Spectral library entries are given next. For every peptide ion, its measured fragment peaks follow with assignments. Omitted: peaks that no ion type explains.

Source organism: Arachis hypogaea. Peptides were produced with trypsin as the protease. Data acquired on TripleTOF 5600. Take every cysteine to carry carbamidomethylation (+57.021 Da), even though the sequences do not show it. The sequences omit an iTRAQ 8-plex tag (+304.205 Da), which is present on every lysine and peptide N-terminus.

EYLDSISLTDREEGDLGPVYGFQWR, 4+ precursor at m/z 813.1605
136.075; 29 immonium Y / 155.083; 14 int(GP) / 159.094; 24 immonium W / 169.135; 31 int(PV-CO) / 173.130; 9 int(SI-CO) / 175.119; 16 y1
197.130; 18 int(PV) / 201.122; 8 int(SI) / 254.149; 8 int(GPV) / 305.211; 9 whole tag / 361.199; 14 y2 / 434.254; 54 b1
526.760; 10 y8^2+ / 569.327; 9 a2 / 597.317; 33 b2 / 636.329; 26 y4 / 693.342; 91 y5 / 825.430; 21 b4
856.422; 100 y6 / 912.467; 25 b5 / 928.473; 7 b13^2+ / 955.486; 19 y7 / 1014.485; 60 b15^2+ / 1025.563; 12 b6
1052.539; 22 y8 / 1090.551; 9 b17-H2O^2+ / 1094.566; 8 b7-H2O / 1099.557; 43 b17^2+ / 1109.547; 20 y9 / 1113.021; 16 y19^2+
1197.595; 12 b19^2+ / 1222.643; 10 y10 / 1597.861; 7 b11 / 2009.981; 9 b15-H2O / 2138.029; 8 y18 / 2141.047; 31 b16
Estimated probability: 99%